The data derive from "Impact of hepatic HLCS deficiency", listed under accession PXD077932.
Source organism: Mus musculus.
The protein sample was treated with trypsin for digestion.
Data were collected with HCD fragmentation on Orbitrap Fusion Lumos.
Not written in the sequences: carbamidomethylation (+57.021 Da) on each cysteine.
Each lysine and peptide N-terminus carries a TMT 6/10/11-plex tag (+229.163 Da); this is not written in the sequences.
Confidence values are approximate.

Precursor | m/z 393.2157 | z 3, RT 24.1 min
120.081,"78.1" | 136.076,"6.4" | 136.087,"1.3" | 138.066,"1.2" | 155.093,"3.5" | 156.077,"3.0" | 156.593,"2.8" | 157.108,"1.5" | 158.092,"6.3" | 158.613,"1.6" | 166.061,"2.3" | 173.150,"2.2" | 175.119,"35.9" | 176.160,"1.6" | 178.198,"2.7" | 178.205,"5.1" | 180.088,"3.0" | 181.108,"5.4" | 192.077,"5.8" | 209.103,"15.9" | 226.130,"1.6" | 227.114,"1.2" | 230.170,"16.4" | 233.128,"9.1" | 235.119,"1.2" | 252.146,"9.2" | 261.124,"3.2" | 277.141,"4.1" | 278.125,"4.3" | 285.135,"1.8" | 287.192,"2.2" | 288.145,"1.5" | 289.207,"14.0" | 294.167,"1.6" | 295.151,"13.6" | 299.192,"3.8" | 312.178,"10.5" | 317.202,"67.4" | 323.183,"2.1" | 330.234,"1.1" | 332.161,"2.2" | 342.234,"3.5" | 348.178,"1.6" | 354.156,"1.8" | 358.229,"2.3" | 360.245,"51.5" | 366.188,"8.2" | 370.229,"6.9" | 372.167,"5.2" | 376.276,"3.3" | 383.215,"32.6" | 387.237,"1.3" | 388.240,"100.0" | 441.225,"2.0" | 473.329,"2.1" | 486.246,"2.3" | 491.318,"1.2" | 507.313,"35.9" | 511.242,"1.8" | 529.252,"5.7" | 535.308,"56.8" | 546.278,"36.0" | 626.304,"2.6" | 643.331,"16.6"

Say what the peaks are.
120.081 Imm-F, 136.076 Imm-Y, 156.593 y2++, 157.108 y1-H2O+, 158.092 y1-NH3+, 175.119 y1+, 181.108 internal AH-CO, 209.103 internal AH, 230.170 intact tag, 233.128 internal PY-CO, 261.124 internal PY, 289.207 a1+, 294.167 y2-H2O+, 295.151 y2-NH3+, 312.178 y2+, 317.202 b1+, 332.161 internal PYA, 360.245 a2+, 366.188 y3-NH3+, 370.229 b2-H2O+, 372.167 internal YAH, 383.215 y3+, 388.240 b2+, 507.313 a3+, 529.252 y4-NH3+, 535.308 b3+, 546.278 y4+, 626.304 y5-NH3+, 643.331 y5+

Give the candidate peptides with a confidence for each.
SAFPYAHR
Match confidence: firm

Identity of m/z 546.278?
mz=546.278; ion=y4+; description=the last 4 residues (YAHR), charge 1+

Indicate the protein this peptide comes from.
Phosphopantothenate--cysteine ligase (Ppcs, Q8VDG5), residues 88 to 95.

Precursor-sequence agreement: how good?
The computed m/z is 393.2154; the error is therefore +0.8 ppm.

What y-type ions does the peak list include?
y1, y2, y3, y4 and y5.